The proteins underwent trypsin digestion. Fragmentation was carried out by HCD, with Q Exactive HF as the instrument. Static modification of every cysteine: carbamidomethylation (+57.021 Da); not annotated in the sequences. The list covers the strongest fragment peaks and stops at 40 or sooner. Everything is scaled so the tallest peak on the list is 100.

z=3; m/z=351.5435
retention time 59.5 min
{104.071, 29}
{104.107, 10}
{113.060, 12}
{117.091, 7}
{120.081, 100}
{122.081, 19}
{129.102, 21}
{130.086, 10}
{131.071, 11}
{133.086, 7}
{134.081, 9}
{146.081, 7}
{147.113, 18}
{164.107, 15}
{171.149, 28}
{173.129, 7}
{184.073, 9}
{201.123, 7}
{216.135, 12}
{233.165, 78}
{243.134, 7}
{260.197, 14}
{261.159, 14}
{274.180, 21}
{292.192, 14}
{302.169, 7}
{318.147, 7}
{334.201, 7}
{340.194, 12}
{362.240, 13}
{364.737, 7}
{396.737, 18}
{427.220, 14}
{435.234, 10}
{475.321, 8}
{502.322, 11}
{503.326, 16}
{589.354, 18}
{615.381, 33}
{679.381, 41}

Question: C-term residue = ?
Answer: K (lysine).

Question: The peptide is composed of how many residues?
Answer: Number of residues: 9.

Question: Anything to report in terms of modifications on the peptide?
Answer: Yes, it has oxidation on M5.

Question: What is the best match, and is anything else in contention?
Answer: LFIGM(ox)ISKK, 0.99

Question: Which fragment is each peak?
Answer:
120.081 → F immonium
233.165 → a2
679.381 → y6
615.381 → y6-CH4SO
129.102 → y1-H2O
396.737 → y7++
147.113 → y1
261.159 → b2
362.240 → y3
216.135 → int SK
340.194 → y6++
130.086 → y1-NH3
475.321 → y4
173.129 → int IS-CO
201.123 → int IS
318.147 → int IGM(ox)
364.737 → y7-CH4SO++

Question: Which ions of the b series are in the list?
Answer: b2.

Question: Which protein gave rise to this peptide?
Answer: CUGBP Elav-like family member 1 (CELF1, Q92879), residues 110 to 118.

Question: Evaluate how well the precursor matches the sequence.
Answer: Theoretical m/z = 351.5439, thus error = -1.2 ppm.